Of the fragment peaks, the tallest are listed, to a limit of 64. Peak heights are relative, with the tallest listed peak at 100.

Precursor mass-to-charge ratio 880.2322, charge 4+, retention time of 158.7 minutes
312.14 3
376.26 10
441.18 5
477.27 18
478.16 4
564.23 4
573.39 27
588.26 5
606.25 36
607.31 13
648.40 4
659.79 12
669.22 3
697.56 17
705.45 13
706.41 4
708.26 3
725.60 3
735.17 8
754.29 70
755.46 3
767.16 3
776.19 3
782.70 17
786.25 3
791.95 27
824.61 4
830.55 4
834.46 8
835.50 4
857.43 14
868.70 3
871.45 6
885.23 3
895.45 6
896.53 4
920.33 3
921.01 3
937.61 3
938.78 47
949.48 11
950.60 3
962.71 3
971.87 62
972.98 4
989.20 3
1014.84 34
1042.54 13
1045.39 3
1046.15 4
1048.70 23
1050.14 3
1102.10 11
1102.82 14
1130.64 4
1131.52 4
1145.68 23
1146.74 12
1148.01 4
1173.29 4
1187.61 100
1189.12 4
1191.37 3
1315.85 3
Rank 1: (+229.16)-IIEPFSC(+57.02)VEIDHVAHLIGLPVDEVETK(+229.16)
Probability: 99%
PTMs: a TMT 6/10/11-plex tag on the N-terminus, carbamidomethylation on C7 and a TMT 6/10/11-plex tag on K27
Molecular formula: C154[13C]8H259N35[15N]2O47S
Monoisotopic mass: 3516.8944 Da
Precursor error: +1.5 ppm
Explained intensity: 78%
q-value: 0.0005
Organism: Paratrimastix pyriformis
Observed mass: 3516.900 Da
Order taken from the database: I1-H15
Annotated peaks: y1 376.26; y2 477.27; y2 M+1 478.16; y8++ 573.39; y3 606.25; y3 M+1 607.31; b15+++ 659.79; b16+++ 697.56; y4 705.45; y4 M+1 706.41; b18+++ 754.29; b19+++ 791.95; y5 834.46; b21+++ 857.43; b23+++ 938.78; y6 949.48; y6 M+1 950.60; b24+++ 971.87; b15++ 989.20; b25+++ 1014.84; y7 1048.70; b17++ 1102.10; b18++ 1130.64; y8 1145.68; y8 M+1 1146.74; b19++ 1187.61; y10 1315.85

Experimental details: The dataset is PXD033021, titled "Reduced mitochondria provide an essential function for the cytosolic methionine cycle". The sample is from Paratrimastix pyriformis. Sample details: material: cells; tmt channels: differential centrifugation subcellular fractions (LOPIT). Digestion: trypsin. MS2 spectra: CID, acquired on Orbitrap Fusion. Fragments were measured at unit resolution, so match them within 0.5 m/z.